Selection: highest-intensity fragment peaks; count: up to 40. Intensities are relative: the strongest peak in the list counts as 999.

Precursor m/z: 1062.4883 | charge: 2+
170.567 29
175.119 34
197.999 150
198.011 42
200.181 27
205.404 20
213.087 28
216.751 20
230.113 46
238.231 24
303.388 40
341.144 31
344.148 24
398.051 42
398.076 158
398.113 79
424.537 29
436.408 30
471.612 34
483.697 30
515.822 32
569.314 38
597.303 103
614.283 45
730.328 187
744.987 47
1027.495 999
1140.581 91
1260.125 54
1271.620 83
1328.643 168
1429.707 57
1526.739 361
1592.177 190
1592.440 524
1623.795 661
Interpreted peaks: {"y1": 175.119, "y6": 730.328, "y9": 1027.495, "y10": 1140.581, "y11": 1271.620, "y12": 1328.643, "y14": 1526.739, "y15": 1623.795, "b4": 341.144, "int PD": 213.087, "int PPTGMI": 597.303}
Match: AGPDC(cam)PPTGMIPLSPC(cam)SNPR
Certainty: 99%
PTMs: carbamidomethylation on C5 and carbamidomethylation on C16
Calculated monoisotopic mass: 2122.9598 Da
Error: +1.0 ppm
Intensity explained: 60%
Cleavages seen: 9 of 19
Observed mass: 2122.962 Da
Order not fixed by the main ion series: A1-D4, P7-T8, P12-S14, P15-P19

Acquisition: Sample species: Schistosoma mansoni. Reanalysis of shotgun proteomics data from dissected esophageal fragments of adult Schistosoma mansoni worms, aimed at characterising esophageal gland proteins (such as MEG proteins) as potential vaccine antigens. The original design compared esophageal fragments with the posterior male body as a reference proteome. The sample: material: esophageal fragment of adult worm; time: adult, 45 days after mouse infection. Protease used: trypsin. Measured on Q Exactive HF.